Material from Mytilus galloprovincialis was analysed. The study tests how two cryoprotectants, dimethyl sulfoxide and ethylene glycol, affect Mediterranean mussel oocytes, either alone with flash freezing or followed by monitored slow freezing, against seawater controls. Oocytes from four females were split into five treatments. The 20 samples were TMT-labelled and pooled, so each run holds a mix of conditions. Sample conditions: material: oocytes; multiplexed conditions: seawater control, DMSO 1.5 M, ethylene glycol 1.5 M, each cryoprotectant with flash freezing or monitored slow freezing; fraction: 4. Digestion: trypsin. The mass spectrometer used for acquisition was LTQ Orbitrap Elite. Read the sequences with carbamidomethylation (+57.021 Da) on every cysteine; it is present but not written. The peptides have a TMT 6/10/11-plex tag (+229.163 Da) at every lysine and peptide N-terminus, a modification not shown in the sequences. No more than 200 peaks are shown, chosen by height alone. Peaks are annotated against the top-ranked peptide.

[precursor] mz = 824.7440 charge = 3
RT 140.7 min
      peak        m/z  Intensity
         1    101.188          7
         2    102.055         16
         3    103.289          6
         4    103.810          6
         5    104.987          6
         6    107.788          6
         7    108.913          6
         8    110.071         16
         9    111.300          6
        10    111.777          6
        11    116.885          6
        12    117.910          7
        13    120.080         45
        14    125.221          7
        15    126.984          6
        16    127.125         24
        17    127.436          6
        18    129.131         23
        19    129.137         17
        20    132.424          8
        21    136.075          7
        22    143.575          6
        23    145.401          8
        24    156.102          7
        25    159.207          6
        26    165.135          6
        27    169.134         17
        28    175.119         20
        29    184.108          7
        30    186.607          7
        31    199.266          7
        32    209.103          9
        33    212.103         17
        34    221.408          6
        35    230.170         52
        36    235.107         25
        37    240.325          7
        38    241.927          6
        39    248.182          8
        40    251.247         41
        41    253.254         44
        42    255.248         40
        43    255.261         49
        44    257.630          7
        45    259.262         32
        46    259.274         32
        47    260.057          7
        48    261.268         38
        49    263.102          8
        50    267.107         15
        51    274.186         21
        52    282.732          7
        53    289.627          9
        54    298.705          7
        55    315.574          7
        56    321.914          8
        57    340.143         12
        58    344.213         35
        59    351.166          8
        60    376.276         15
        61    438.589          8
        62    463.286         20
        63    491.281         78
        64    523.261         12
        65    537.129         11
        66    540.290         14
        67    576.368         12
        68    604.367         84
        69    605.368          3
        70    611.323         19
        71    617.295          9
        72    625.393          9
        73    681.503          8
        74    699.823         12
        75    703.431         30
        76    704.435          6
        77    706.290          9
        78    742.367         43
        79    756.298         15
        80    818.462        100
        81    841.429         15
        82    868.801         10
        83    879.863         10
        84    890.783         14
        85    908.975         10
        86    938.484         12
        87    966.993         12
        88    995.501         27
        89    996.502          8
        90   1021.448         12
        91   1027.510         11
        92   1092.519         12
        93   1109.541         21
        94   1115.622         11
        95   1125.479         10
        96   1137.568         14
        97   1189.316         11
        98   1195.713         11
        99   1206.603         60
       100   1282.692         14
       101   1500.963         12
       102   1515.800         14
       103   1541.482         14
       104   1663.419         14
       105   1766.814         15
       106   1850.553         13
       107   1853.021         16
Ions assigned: 175.12 [y1] | 274.19 [y2] | 540.29 [y4] | 611.32 [y5] | 742.37 [y6] | 841.43 [y7] | 938.48 [y8] | 995.50 [y9] | 1109.54 [y10] | 1206.60 [y11] | 344.21 [b1] | 491.28 [b2] | 604.37 [b3] | 703.43 [b4] | 818.46 [b5] | 1137.57 [b8] | 523.26 [y4-17] | 1092.52 [y10-17] | 463.29 [a2] | 576.37 [a3] | 184.11 [int PN-28] | 209.10 [int AH] | 212.10 [int PN] | 235.11 [int DF-28] | 263.10 [int DF] | 267.11 [int HE] | 340.14 [int MAH] | 102.06 [Imm-E] | 110.07 [Imm-H] | 120.08 [Imm-F] | 230.17 [intact tag] | 127.13 [reporter ion] | 129.13 [reporter ion] | 129.14 [reporter ion] | 605.37 [b3 isotope] | 704.44 [b4 isotope] | 996.50 [y9 isotope]
Proposed sequence: NFLVDFGDEPNGPVMAHEVR 0.99
Modifications: only the fixed ones | Chemical formula: C107[13C]4H167N28[15N]O33S | Calculated monoisotopic mass: 2471.2106 Da | Explained intensity: 53% | Bond coverage: 16 of 19 | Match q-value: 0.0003 | Neutral mass: 2471.210 Da | Residues whose order the peaks leave open: F6-D8, H17-E18